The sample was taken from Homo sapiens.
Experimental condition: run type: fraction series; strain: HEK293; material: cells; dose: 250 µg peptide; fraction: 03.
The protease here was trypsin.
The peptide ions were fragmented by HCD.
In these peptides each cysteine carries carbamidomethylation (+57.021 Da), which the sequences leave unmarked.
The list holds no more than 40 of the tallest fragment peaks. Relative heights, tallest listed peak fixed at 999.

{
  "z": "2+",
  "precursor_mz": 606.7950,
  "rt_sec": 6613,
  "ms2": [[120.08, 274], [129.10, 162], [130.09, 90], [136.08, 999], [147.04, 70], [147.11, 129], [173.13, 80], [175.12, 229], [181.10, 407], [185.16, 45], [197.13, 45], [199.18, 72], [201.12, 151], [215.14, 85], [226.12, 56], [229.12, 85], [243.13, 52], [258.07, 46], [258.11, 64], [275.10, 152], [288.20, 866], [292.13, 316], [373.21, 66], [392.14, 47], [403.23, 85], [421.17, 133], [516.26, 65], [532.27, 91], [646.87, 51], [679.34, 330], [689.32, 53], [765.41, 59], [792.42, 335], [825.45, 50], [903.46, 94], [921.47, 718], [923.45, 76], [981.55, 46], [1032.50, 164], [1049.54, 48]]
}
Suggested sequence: YQQ(+0.98)LFEDIR
Reliability: 0.99
Modified residues: deamidation on Q3; Monoisotopic mass: 1211.5823 Da; Share of listed intensity explained: 76%; Species: Homo sapiens; Measured neutral mass: 1211.575 Da
Identified fragments: [(120.08, "F immonium"), (136.08, "Y immonium"), (175.12, "y1"), (201.12, "int DI-CO"), (215.14, "int Q(+0.98)L-CO"), (229.12, "int DI"), (243.13, "int Q(+0.98)L"), (258.11, "int QQ(+0.98)"), (275.10, "b2-NH3"), (288.20, "y2"), (292.13, "b2"), (392.14, "int FED"), (403.23, "y3"), (421.17, "b3"), (516.26, "y8-H2O^2+"), (532.27, "y4"), (679.34, "y5"), (792.42, "y6"), (903.46, "y7-H2O"), (921.47, "y7"), (1032.50, "y8-NH3")]